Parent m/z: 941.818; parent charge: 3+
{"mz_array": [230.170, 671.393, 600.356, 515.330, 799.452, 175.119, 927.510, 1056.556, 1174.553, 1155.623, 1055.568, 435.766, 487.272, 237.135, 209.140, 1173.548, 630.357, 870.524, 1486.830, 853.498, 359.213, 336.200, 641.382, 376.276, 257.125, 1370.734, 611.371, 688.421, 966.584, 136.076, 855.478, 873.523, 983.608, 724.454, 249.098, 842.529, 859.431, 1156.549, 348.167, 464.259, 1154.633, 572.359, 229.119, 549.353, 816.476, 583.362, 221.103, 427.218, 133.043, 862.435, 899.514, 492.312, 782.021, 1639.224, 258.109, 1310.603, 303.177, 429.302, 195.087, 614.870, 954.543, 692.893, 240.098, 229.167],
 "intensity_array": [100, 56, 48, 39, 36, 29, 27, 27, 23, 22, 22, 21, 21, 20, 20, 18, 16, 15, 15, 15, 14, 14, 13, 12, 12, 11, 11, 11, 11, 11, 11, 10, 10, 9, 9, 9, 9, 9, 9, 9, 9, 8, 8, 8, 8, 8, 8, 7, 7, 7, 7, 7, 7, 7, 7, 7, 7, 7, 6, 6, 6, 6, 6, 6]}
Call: [TMT6plex]-LREIELLC[Carbamidomethyl]QEHGQENDDLVQR
Probability: 0.99
Other contenders: none found
Theoretical neutral mass: 2822.4184 Da
Intensity explained: 38%
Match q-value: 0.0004
Protein: Microtubule-associated protein RP/EB family member 2 (Mapre2, Q8R001)
Residues: 271-291
Species: Mus musculus
Precursor neutral mass: 2822.432 Da
Stretches of unproven order: L1-E5, L7-Q9, G12-E14, N15-D16, L18-V19
Peak assignments: imm C(cam) = 133.043; y1 = 175.119; intact tag = 230.170; y2 = 303.177; b5^2 = 435.766; b6^2 = 492.312; y4 = 515.330; b3-NH3 = 611.371; y5 = 630.357; b9^2 = 692.893; b4-NH3 = 724.454; a5 = 842.529; b5-NH3 = 853.498; y7 = 859.431; b5 = 870.524; b6-NH3 = 966.584; b6 = 983.608; y10 = 1173.548; y10 isotope = 1174.553; y11 = 1310.603

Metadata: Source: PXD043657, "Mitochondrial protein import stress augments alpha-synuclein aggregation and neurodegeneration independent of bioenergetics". Taxonomy: Mus musculus. Experimental condition: material: spinal cord, Triton X-100 insoluble fraction; extract: 0.5% Triton X-100 insoluble fraction. The peptides come from proteins digested with trypsin. Note that the instrument was Orbitrap Fusion Lumos.